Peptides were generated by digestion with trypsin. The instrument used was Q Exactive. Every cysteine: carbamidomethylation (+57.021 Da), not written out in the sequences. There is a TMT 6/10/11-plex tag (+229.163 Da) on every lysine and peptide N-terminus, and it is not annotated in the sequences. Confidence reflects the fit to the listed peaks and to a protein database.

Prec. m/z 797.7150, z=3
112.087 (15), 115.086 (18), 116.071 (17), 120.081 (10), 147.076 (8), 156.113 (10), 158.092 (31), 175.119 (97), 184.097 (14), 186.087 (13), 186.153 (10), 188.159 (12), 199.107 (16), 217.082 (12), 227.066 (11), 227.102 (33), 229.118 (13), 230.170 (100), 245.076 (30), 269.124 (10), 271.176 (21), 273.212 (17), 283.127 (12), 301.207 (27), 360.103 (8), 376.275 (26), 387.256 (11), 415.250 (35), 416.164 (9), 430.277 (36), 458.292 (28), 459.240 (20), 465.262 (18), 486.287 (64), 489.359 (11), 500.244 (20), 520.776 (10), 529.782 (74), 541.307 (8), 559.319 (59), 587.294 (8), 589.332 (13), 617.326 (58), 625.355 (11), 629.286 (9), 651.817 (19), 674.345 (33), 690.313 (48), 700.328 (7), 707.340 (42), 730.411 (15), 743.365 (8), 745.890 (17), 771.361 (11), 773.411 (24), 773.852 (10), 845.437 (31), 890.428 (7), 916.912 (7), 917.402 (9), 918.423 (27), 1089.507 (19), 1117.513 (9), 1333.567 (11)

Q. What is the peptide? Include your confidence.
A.
1. ANAMLDEDEDERVDEAALR | 0.99

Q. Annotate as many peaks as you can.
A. y1 +R 175.119 | y4 +AAL 430.277 | y5 +E 559.319 | y6 +D 674.345 | y7 +V 773.411 | y8(2+) +R 465.262 | y9(2+) +E 529.782 | y10(2+) +D 587.294 | y11(2+) +E 651.817 | y13(2+) +ED 773.852 | b1 +A 301.207 | b2 +N 415.250 | b3 +A 486.287 | b4 +M 617.326 | b5 +L 730.411 | b6 +D 845.437 | b8 +ED 1089.507 | b10 +ED 1333.567 | b14(2+) 916.912 | y1-NH3 158.092 | y2-NH3 271.176 | y5-H2O 541.307 | y9-H2O(2+) 520.776 | y12-H2O(2+) 700.328 | a1 273.212 | a2 387.256 | a3 458.292 | a4 589.332 | internal NA 186.087 | internal DE-CO 217.082 | internal DE-H2O 227.066 | internal LD 229.118 | internal DE 245.076 | internal DED 360.103 | internal DERV 500.244 | R-NH3 immonium 112.087 | tag ion 230.170

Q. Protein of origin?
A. Ubiquitin-associated domain-containing protein 1 (UBAC1, Q9BSL1), residues 180 to 198.

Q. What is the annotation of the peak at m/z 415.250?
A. The peak at m/z 415.250 is the ion b2, which here means the first 2 residues (AN), charge 1+.

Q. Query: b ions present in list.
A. b1, b2, b3, b4, b5, b6, b8, b10 and b14.